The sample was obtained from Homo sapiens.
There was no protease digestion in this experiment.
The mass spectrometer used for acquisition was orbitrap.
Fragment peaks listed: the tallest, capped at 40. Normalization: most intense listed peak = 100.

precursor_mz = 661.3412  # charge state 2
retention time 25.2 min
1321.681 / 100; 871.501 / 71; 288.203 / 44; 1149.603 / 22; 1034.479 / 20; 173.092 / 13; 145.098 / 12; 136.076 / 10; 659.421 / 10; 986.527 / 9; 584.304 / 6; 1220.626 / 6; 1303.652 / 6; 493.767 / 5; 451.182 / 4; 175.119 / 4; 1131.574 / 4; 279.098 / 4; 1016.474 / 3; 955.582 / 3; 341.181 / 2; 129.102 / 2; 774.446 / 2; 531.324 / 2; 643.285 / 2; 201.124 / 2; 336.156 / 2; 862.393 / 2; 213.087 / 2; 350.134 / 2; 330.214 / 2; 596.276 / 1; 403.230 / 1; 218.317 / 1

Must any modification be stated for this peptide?
No, none.

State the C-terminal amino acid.
Residue: arginine (R).

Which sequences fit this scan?
TAYDPDKKDLR
Confidence in the match: 99%

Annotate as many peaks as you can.
immonium Y: 136.076
a2: 145.098
b2: 173.092
y1: 175.119
internal-DP: 213.087
internal-YD: 279.098
y2: 288.203
y5 2+: 330.214
b3: 336.156
internal-PDK: 341.181
internal-AYD: 350.134
y3: 403.230
b4: 451.182
y8 2+: 493.767
y4: 531.324
internal-PDKKD: 584.304
y5: 659.421
y6: 774.446
y7: 871.501
y8: 986.527
b9-H2O: 1016.474
b9: 1034.479
y9-H2O: 1131.574
y10: 1220.626
precursor: 1321.681

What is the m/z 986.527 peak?
m/z 986.527: y8, the last 8 residues (DPDKKDLR), charge 1+.